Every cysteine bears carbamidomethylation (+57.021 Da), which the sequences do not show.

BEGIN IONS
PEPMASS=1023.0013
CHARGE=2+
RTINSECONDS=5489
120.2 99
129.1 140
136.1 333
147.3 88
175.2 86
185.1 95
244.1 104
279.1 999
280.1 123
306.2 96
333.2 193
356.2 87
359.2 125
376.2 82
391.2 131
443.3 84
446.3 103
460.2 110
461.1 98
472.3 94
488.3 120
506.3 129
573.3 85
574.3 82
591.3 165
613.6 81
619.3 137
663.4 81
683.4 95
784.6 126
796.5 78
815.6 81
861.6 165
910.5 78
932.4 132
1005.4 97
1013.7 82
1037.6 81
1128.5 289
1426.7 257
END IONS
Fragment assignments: 1128.5: y11 | 1426.7: y14 | 333.2: y3 | 591.3: a6 | 861.6: y8 | 129.1: y1-18 | 619.3: b6 | 932.4: y9 | 391.2: b4 | 506.3: b5 | 488.3: b5-18 | 244.1: y2-18 | 446.3: y4 | 683.4: y7-18 | 147.3: y1
Call: FAGDDLPSNPVACALAIADK - fairly high, 90%
Formula: C89H141N23O30S | Calculated mass: 2043.9935 Da | Mass error: -2.7 ppm | Share of listed intensity explained: 39% | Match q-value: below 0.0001 | Order not fixed by the main ion series: F1-D4, P7-N9, P10-V11, C13-A16, A18-D19

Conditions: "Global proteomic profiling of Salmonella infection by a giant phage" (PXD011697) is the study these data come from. Proteins were proteolysed with trypsin. MS instrument: Orbitrap Fusion Lumos. Fragment masses are of low resolution, good to about 0.5 m/z.